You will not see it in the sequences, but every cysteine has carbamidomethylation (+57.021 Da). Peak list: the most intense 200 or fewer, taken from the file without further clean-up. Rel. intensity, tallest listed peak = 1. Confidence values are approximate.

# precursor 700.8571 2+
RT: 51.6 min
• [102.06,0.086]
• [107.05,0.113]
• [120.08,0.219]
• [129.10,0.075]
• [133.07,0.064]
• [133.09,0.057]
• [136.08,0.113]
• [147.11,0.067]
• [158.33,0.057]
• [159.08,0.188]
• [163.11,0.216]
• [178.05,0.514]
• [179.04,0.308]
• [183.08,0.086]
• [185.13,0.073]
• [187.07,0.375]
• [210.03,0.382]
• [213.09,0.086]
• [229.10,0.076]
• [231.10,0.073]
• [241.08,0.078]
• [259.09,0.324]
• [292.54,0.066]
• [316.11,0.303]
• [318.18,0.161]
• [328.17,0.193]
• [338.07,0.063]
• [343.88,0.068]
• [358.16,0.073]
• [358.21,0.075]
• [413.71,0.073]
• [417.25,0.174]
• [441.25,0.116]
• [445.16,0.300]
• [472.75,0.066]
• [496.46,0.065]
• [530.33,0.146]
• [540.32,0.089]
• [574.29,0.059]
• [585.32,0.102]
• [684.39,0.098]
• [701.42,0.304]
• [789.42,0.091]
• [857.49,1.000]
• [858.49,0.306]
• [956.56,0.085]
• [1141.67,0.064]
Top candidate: DAEEVPMVLVGNK
Chance of being right: 99%
Elemental formula: C60H101N15O21S; Monoisotopic mass: 1399.7017 Da; Cleavages seen: 8 of 12; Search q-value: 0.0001
Interpreted peaks:
147.11,y1
318.18,y3
417.25,y4
530.33,y5
857.49,y8
956.56,y9
187.07,b2
316.11,b3
445.16,b4
129.10,y1-H2O
159.08,a2
328.17,int VPM
358.16,int EEV
441.25,int PMVL
540.32,int PMVLV
102.06,immonium E
858.49,y8 M+1

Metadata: Cleaved with trypsin. Fragmentation by HCD; spectra measured on Q Exactive.